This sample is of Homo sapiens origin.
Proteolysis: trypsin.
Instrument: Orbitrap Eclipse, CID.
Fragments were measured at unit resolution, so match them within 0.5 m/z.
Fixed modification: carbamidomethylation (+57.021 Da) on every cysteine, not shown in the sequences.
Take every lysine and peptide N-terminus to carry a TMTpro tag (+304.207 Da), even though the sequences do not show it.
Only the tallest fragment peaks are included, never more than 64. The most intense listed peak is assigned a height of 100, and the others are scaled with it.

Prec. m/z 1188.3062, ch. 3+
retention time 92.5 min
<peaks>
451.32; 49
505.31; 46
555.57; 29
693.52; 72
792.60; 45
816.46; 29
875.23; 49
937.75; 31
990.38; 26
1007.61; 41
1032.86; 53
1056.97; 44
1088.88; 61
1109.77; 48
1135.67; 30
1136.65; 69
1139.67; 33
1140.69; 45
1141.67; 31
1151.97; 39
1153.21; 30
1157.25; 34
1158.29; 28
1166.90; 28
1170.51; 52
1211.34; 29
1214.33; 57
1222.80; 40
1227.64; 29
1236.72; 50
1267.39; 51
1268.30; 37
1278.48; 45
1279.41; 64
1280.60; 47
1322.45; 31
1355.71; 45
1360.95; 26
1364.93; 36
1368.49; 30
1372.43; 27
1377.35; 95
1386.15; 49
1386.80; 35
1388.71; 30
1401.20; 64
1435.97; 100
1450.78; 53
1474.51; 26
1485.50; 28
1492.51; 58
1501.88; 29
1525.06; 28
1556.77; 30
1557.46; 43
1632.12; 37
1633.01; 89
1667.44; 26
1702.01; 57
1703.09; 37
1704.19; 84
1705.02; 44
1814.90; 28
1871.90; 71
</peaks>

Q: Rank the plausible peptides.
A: KAEGDLGPSWVCGFSNLESQVLEK (99%)

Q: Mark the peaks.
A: {"451.32": "y1", "693.52": "y3", "792.60": "y4", "1007.61": "y6", "1136.65": "y7", "1450.78": "y10", "1814.90": "y13", "1227.64": "y19++", "1109.77": "b5", "555.57": "b5++", "1222.80": "b6", "875.23": "b11++", "1056.97": "b14++", "1214.33": "b17++", "1278.48": "b18++", "1322.45": "b19++", "1386.15": "b20++", "1435.97": "b21++", "1492.51": "b22++", "1556.77": "b23++", "816.46": "b10-H2O++"}

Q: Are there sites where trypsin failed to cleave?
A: 1 altogether: after K1.

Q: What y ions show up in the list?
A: y1, y3, y4, y6, y7, y10, y13 and y19.